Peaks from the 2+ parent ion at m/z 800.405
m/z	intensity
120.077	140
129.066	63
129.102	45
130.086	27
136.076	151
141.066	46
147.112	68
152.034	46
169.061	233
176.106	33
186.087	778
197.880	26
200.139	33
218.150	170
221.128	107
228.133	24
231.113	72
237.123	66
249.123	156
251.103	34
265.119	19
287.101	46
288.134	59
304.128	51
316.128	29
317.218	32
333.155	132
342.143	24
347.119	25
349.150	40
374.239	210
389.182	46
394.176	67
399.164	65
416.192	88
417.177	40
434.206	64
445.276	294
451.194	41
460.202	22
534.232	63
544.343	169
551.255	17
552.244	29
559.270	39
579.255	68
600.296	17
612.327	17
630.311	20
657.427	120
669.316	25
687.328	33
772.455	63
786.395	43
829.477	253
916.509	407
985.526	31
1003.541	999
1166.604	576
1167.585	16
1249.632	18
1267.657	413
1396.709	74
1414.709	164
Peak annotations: 147.11 y1 +K, 218.15 y2 +A, 317.22 y3 +V, 374.24 y4 +G, 445.28 y5 +A, 544.34 y6 +V, 657.43 y7 +I, 772.46 y8 +D, 829.48 y9 +G, 916.51 y10 +S, 1003.54 y11 +S, 1166.60 y12 +Y, 1267.66 y13 +T, 1414.71 y14 +F, 186.09 b2 +GQ, 333.16 b3 +F, 434.21 b4 +T, 129.10 y1-H2O, 130.09 y1-NH3, 200.14 y2-H2O, 985.53 y11-H2O, 1249.63 y13-H2O, 1396.71 y14-H2O, 169.06 b2-NH3, 316.13 b3-NH3, 416.19 b4-H2O, 417.18 b4-NH3, 579.26 b5-H2O, 129.07 int. AG, 221.13 int. FT-CO, 228.13 int. VAG, 231.11 int. FT-H2O, 237.12 int. TY-CO, 249.12 int. FT, 251.10 int. YS, 265.12 int. TY, 347.12 int. SSGD, 136.08 immonium Y
First choice: GQFTYSSGDIVAGVAK (0.99)
PTMs: none
Chemical formula: C71H110N18O24
Calculated mass: 1598.7940 Da
Share of listed intensity explained: 85%
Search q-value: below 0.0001
Protein's organism: Sordaria macrospora
Order not shown by the fragments: G1-Q2

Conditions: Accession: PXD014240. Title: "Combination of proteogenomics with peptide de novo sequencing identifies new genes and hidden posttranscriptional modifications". Sample: Sordaria macrospora. Enzyme used for proteolysis: trypsin.